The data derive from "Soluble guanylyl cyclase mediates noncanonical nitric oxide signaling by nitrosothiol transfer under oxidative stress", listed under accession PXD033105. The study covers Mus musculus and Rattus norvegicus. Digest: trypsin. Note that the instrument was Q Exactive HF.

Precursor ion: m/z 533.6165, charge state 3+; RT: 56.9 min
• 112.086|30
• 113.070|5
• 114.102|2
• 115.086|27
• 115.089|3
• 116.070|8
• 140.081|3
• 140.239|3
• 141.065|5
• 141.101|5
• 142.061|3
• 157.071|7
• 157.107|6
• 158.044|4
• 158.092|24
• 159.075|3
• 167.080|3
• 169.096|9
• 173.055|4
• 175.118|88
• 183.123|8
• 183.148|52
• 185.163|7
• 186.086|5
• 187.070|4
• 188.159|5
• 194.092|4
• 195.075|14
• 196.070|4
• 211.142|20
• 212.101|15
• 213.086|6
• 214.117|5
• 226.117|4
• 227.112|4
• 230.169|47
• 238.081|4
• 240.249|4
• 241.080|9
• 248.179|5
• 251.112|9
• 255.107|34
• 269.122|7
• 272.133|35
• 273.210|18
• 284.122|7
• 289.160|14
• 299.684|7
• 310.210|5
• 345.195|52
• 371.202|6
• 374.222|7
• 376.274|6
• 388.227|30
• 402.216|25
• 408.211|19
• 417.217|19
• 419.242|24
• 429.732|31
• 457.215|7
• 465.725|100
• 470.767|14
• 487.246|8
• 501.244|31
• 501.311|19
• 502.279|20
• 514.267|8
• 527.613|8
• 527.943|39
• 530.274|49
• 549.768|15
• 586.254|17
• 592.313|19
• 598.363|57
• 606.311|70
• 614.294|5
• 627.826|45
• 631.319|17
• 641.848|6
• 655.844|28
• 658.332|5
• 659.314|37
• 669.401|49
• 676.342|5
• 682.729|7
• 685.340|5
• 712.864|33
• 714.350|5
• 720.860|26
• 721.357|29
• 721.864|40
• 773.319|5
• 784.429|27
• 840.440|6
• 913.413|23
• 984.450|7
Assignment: [TMT6plex]-DGQERDAPIVNR, probability 0.99
Chemical formula: C63[13C]4H112N21[15N]O23
Error: -6.2 ppm
Bond coverage: 11 of 11
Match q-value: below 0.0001
Stretches of unproven order: none
Identified fragments: 465.725 (b6++) | 175.118 (y1) | 606.311 (b9++) | 598.363 (y5) | 345.195 (b1) | 183.148 (internal-PI-CO) | 669.401 (y6) | 530.274 (b3) | 230.169 (intact tag) | 627.826 (y11++) | 527.943 (p-NH3+++) | 659.314 (b4) | 272.133 (y2-NH3) | 712.864 (b11++) | 501.244 (b7++) | 112.086 (immonium R-NH3) | 388.227 (y3) | 655.844 (b10++) | 784.429 (y7) | 402.216 (b2) | 158.092 (y1-NH3) | 913.413 (b6-NH3) | 211.142 (internal-PI) | 502.279 (a3) | 408.211 (b5++) | 501.311 (y4) | 631.319 (a4) | 549.768 (b8++) | 470.767 (y8++) | 289.160 (y2) | 169.096 (internal-AP) | 527.613 (p-H2O+++) | 284.122 (internal-DAP) | 984.450 (b7-NH3) | 374.222 (a2) | 457.215 (b6-NH3++) | 299.684 (y5++) | 157.107 (y1-H2O) | 371.202 (y3-NH3) | 141.101 (internal-AP-CO) | 214.117 (internal-VN) | 186.086 (internal-GQ) | 310.210 (internal-PIV) | 187.070 (internal-DA) | 159.075 (internal-DA-CO)